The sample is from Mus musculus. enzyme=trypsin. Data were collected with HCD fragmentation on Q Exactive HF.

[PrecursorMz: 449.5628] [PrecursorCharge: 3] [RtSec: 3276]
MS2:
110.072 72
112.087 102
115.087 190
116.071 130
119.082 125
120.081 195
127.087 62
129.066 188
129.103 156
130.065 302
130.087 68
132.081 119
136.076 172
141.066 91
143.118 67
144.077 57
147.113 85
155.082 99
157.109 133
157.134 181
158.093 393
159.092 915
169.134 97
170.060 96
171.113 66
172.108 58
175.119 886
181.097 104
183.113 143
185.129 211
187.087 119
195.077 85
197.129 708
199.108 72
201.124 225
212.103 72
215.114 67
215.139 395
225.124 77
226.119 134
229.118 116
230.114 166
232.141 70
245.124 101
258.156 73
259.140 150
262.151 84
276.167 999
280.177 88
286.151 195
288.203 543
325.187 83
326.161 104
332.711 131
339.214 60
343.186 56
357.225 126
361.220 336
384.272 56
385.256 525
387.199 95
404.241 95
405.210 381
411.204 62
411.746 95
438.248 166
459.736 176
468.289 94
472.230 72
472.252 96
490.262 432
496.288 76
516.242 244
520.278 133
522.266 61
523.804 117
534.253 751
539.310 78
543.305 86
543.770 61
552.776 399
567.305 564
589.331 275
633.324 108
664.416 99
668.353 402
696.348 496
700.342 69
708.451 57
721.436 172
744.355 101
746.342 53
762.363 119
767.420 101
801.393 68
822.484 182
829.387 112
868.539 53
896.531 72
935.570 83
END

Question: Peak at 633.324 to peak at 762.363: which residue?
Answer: The difference is 129.039, which corresponds to glutamate (E), residue mass 129.043.

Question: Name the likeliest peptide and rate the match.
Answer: ELWREVEETR
Certainty: 99%
Next best: none

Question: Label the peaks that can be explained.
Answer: 276.167 [y2] | 159.092 [imm W] | 175.119 [y1] | 534.253 [y4] | 567.305 [b4-H2O] | 696.348 [b5-H2O] | 552.776 [y8 2+] | 215.139 [a2] | 158.093 [y1-NH3] | 405.210 [y3] | 516.242 [y4-H2O] | 201.124 [int. EV-CO] | 286.151 [int. RE] | 459.736 [y7 2+] | 259.140 [y2-NH3] | 157.109 [y1-H2O] | 762.363 [y6] | 229.118 [int. EV] | 633.324 [y5] | 112.087 [imm R-NH3] | 744.355 [y6-H2O] | 387.199 [y3-H2O] | 225.124 [b2-H2O] | 258.156 [y2-H2O] | 472.230 [int. WRE] | 411.204 [b3-H2O] | 543.770 [y8-H2O 2+] | 343.186 [int. WR]

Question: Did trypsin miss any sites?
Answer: Missed after R4; count 1.

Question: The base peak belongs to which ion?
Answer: The peak at m/z 276.167 is assigned to y2, which represents the last 2 residues (TR), charge 1+.

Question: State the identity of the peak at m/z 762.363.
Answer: It is y6 at m/z 762.363: the last 6 residues (EVEETR), charge 1+.